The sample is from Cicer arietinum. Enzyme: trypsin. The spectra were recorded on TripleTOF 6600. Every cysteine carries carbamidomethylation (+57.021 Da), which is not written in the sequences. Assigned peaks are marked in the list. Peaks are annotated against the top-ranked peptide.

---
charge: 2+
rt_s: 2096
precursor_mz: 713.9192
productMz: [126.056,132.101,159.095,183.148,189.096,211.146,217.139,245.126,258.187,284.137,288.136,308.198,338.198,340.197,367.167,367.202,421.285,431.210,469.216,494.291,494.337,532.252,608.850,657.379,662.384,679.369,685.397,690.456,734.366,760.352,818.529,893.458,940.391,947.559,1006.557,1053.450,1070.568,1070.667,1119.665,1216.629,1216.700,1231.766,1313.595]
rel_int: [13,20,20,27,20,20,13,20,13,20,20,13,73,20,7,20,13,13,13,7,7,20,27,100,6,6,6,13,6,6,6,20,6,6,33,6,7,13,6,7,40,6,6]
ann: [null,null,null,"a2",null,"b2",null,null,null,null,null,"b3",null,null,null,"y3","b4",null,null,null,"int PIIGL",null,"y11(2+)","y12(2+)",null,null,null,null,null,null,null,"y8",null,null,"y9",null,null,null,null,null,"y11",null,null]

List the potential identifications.
IPPIIGLVQEGYK
Est. probability: 99%

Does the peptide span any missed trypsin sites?
Count: 0.

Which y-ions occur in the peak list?
y3, y8, y9, y11 and y12.

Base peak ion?
For m/z 657.379, the assignment is y12(2+): the last 12 residues (PPIIGLVQEGYK), charge 2+.

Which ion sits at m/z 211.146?
The peak at m/z 211.146 is the ion b2, which here means the first 2 residues (IP), charge 1+.